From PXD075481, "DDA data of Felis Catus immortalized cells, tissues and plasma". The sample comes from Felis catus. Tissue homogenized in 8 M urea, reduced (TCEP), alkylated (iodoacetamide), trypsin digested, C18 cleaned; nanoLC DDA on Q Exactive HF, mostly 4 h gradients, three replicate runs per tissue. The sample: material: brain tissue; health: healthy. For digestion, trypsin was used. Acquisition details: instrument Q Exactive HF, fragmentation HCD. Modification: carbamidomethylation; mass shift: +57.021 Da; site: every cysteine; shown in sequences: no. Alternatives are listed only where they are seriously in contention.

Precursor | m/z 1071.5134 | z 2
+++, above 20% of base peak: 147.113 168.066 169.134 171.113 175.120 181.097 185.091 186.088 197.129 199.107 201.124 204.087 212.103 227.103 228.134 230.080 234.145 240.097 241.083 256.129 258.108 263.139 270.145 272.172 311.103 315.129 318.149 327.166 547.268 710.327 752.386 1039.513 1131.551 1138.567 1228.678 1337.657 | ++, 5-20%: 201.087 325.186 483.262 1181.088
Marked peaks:
ion	m/z
y1	175.120
b2	186.088
b3	315.129
y6	752.386
y9	1039.513
y10	1138.567
y12	1337.657
Best hit: GQELTEM(ox)AQVSEAFTETVR
Conf.: highly likely, 90%
Modified residues: oxidation on M7; Intensity explained: 23%; Backbone bonds with an ion: 7 of 18; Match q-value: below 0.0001; Protein match: Alpha-2-macroglobulin (A2M, A0ABI7YCN6); Species: Felis catus; Order taken from the database: G1-Q2, L4-M7, A8-Q9, S11-A13, F14-V18